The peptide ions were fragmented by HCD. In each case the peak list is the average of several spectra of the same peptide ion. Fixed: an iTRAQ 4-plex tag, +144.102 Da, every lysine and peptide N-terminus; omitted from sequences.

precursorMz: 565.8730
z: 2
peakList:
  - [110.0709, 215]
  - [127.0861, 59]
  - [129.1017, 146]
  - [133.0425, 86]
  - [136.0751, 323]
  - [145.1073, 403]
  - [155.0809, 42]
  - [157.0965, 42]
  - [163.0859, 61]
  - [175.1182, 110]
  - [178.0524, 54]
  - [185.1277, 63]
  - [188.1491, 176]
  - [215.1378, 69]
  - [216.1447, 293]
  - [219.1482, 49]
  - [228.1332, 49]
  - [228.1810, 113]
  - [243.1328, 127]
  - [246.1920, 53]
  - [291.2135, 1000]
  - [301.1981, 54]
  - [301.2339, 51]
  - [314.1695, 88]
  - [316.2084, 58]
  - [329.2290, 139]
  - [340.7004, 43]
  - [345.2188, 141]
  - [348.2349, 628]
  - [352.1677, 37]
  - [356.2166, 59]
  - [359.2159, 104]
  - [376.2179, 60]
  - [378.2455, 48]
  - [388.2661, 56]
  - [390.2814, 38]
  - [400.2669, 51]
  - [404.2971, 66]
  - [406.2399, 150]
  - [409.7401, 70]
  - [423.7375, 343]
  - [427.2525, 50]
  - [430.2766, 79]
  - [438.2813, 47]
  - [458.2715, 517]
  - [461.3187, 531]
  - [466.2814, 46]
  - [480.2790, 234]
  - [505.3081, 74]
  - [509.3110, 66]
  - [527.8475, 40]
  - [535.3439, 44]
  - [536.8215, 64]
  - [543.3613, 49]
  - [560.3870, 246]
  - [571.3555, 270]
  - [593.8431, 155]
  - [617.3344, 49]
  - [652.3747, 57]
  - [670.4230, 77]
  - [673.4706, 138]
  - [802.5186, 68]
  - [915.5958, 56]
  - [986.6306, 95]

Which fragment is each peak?
145.11 intact tag, 188.15 a1, 215.14 LE-CO internal, 216.14 b1, 243.13 LE internal, 291.21 y1, 301.23 a2, 329.23 b2, 348.23 y2, 356.22 LEL internal, 430.28 a3, 458.27 b3, 461.32 y3, 543.36 y4-NH3, 560.39 y4, 571.36 b4, 670.42 b5, 673.47 y5, 802.52 y6, 915.60 y7

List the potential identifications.
ALELVLGK - 0.99